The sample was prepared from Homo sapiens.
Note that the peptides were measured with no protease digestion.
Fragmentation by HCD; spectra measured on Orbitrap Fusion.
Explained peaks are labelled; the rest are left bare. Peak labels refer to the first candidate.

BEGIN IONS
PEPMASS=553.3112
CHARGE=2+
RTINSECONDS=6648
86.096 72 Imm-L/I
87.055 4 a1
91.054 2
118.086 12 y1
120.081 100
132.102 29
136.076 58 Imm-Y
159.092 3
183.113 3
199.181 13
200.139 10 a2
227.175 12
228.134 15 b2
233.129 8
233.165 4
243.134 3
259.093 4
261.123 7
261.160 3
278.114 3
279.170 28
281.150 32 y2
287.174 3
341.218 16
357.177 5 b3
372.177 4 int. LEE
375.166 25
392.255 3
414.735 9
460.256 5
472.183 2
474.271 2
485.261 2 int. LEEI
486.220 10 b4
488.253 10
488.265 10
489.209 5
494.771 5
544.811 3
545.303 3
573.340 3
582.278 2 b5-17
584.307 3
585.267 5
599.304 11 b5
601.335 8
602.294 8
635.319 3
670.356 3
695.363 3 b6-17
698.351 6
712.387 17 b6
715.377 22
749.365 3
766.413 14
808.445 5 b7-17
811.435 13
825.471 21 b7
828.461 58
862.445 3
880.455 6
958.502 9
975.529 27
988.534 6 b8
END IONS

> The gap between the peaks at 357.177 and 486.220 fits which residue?
A residue mass of 129.043, that of glutamate (E), matches the observed gap of 129.043.

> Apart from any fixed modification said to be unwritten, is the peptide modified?
Modifications to report: none.

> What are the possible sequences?
NLEEILIYV (99%)

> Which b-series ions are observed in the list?
b2, b3, b4, b5, b6, b7 and b8.

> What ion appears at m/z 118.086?
The peak at m/z 118.086 is y1: the last residue (V), charge 1+.

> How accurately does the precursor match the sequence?
That is an error of +1.1 ppm, since the calculated m/z is 553.3106.

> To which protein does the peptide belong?
Schlafen family member 5 (SLFN5, Q08AF3), residues 765 to 773.